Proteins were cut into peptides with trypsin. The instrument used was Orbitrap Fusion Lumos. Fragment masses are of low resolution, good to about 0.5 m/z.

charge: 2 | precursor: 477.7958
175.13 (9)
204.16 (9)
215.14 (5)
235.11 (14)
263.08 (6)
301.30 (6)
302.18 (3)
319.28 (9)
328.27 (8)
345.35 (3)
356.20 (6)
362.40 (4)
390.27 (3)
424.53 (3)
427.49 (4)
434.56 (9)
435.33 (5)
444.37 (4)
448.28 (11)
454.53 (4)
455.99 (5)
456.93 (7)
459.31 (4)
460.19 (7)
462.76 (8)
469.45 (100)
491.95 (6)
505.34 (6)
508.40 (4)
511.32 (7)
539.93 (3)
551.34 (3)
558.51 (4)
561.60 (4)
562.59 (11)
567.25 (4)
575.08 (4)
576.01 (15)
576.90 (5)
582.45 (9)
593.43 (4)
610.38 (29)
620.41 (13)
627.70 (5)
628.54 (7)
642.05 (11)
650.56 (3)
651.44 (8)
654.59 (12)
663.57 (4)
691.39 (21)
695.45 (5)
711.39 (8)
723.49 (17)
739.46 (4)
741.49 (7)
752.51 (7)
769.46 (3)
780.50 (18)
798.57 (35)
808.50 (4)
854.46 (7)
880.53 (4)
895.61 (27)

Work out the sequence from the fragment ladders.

Precursor record: m/z 477.7958 | charge 2+ | neutral mass 953.577 Da.

y ladder, starting at 19.018 for water plus a proton, read from the C-terminus:
y1 175.13: +156.11 = R
y3 345.35: +170.22 = possibly A + V, or G + L/I (order not shown)
y4 444.37: +99.02 = V
y6 654.59: +210.22 = possibly L/I + P (order not shown)
y7 741.49: +86.90 = S
y8 798.57: +57.08 = G
The gap from the last y ion to the whole peptide (MH+) is 156.01, which corresponds to R

Reading the b ions from the N-terminus, with a proton (1.007) as the start:
b(n) 301.30: +300.29 = possibly H + Y, or N + W (order not shown)
b(n) 511.32: +210.02 = possibly L/I + P (order not shown)
b(n) 610.38: +99.06 = V
b(n) 723.49: +113.11 = L/I
b(n) 780.50: +57.01 = G
Difference between MH+ less water and the last b ion: 156.07 = R

What the steps support is RGS[210.02 Da]VLGR; they leave the rest open. Each L may be isoleucine.

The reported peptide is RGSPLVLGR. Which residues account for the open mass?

Gap 210.02 -> PL (210.137)
Peptide mass: 953.577 Da (calculated).

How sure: secure
Peaks accounted for: 175.13 = y1; 215.14 = y2-NH3; 301.30 = b3; 345.35 = y3; 444.37 = y4; 511.32 = b5; 582.45 = a6; 593.43 = b6-NH3; 610.38 = b6; 654.59 = y6; 695.45 = a7; 723.49 = b7; 741.49 = y7; 752.51 = a8; 780.50 = b8; 798.57 = y8